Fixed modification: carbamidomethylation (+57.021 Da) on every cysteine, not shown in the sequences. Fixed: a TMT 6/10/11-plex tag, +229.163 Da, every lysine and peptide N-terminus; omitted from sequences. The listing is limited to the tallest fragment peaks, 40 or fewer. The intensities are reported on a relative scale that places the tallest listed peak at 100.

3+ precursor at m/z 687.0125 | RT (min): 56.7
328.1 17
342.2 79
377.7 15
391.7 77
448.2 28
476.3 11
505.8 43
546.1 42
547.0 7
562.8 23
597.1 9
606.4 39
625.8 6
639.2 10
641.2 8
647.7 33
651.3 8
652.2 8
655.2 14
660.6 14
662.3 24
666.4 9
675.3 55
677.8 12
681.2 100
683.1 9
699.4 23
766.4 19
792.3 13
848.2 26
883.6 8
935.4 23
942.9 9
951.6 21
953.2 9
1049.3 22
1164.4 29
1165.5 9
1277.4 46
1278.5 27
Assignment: MANHVLDNSGEWSLTR - almost certain, 99%
Modifications: only the fixed ones | Molecular formula: C85[13C]4H140N25[15N]O28S | Cleavages seen: 10 of 15 | Protein match: Dephospho-CoA kinase domain-containing protein (Dcakd, Q8BHC4) | Position in protein: 171-186 | Taxon: Mus musculus | Precursor neutral mass: 2058.016 Da | Stretches of unproven order: M1-N3, G10-E11, S13-T15
Peak identities:
| m/z | ion |
|---|---|
| 681.2 | precursor-H2O+++ |
| 342.2 | b4++ |
| 391.7 | b5++ |
| 1277.4 | y11 |
| 505.8 | b7++ |
| 546.1 | b3 |
| 606.4 | b9++ |
| 1164.4 | y10 |
| 448.2 | b6++ |
| 1278.5 | y11 iso1 |
| 848.2 | y7 |
| 662.3 | y5 |
| 699.4 | b11++ |
| 562.8 | b8++ |
| 935.4 | y8 |
| 1049.3 | y9 |
| 655.2 | a4 |
| 792.3 | b12++ |
| 476.3 | y4 |
| 639.2 | y11++ |
| 942.9 | b15++ |
| 1165.5 | y10 iso1 |
| 597.1 | b9-H2O++ |
| 683.1 | b4 |
| 547.0 | b3 iso1 |
| 625.8 | b10-H2O++ |

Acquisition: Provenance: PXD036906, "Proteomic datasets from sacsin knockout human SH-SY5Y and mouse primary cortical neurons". The sample was prepared from Mus musculus. The protease here was trypsin. Acquired with CID fragmentation. Fragment m/z values are accurate only to about 0.5.